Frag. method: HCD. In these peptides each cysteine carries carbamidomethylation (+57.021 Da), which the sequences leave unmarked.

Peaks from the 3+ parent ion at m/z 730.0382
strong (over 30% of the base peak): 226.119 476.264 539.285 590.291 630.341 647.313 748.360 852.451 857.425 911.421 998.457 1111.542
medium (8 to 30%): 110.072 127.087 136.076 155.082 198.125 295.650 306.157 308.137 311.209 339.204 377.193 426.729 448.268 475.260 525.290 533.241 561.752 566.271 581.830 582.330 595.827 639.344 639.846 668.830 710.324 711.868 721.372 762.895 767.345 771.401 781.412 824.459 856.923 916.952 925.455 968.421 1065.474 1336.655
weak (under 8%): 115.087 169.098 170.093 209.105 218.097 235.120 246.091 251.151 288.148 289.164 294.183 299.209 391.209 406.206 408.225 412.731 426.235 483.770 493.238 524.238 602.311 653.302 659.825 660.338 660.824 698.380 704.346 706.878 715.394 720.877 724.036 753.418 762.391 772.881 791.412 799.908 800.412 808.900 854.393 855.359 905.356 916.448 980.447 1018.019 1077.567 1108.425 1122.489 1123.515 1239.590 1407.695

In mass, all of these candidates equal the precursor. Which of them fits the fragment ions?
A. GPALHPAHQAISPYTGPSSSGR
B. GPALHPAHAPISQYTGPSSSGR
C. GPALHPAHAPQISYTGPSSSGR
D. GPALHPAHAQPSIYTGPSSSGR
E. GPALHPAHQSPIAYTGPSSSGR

C (GPALHPAHAPQISYTGPSSSGR).

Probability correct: 0.99
Peak assignments:
ion	m/z
imm(H)	110.072
a2	127.087
imm(Y)	136.076
b2	155.082
internal PA	169.098
a3	198.125
internal AH	209.105
b3	226.119
internal HP	235.120
internal LH	251.151
y6²⁺	295.650
internal HPA	306.157
a4	311.209
b4	339.204
internal PAHA	377.193
b8²⁺	391.209
y4	406.206
internal PQIS	426.235
b9²⁺	426.729
a5	448.268
b10²⁺	475.260
b5	476.264
y5	493.238
b11²⁺	539.285
y6	590.291
b12²⁺	595.827
internal PAHAPQ	602.311
b13-H2O²⁺	630.341
b13²⁺	639.344
b13²⁺ 13C	639.846
y7	647.313
y13-H2O²⁺	659.825
y13²⁺	668.830
y14²⁺	704.346
b14-H2O²⁺	711.868
b14²⁺	720.877
prec-H2O³⁺	724.036
y8	748.360
a8	753.418
b15-H2O²⁺	762.391
b15-H2O²⁺ 13C	762.895
b15²⁺	771.401
y15²⁺	772.881
b8	781.412
b16²⁺	799.908
b16²⁺ 13C	800.412
a9	824.459
b9	852.451
y17²⁺	856.923
y17²⁺ 13C	857.425
y9	911.421
y18-H2O²⁺	916.448
y18-H2O²⁺ 13C	916.952
y18²⁺	925.455
y10-H2O	980.447
y10	998.457
b11	1077.567
y11	1111.542
y12	1239.590
y13	1336.655
y14	1407.695